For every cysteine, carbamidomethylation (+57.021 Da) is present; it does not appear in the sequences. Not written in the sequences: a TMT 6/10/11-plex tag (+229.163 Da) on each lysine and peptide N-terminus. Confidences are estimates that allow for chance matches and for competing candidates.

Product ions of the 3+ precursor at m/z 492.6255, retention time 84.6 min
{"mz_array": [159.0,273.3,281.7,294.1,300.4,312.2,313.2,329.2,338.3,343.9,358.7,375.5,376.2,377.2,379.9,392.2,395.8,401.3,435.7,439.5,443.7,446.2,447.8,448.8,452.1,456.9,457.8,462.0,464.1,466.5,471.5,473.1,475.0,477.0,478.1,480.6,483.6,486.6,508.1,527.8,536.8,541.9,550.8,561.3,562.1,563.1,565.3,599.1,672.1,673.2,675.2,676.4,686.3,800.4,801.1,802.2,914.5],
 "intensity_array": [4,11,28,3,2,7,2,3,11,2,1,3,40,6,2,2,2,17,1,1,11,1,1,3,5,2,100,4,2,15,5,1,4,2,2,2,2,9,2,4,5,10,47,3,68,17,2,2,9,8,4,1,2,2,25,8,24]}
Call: LQQSDIWK, near certain, 99%
Chemical formula: C62[13C]8H112N14[15N]2O18
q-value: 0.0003
Observed mass: 1474.855 Da
Order taken from the database: L1-S4
Ions assigned: 159.0 = immonium W, 281.7 = y2(2+), 338.3 = y3(2+), 376.2 = y1, 377.2 = y1 M+1, 392.2 = b5-18(2+), 395.8 = y4(2+), 401.3 = b5(2+), 448.8 = b6-18(2+), 457.8 = b6(2+), 486.6 = prec-18(3+), 541.9 = b7-18(2+), 550.8 = b7(2+), 562.1 = y2, 563.1 = y2 M+1, 675.2 = y3, 676.4 = y3 M+1, 801.1 = b5, 802.2 = b5 M+1, 914.5 = b6

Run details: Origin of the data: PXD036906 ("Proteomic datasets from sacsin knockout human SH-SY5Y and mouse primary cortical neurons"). Sample from Mus musculus. Digestion: trypsin. MS/MS fragmentation: CID. Low-resolution MS/MS; allow 0.5 m/z on fragment masses.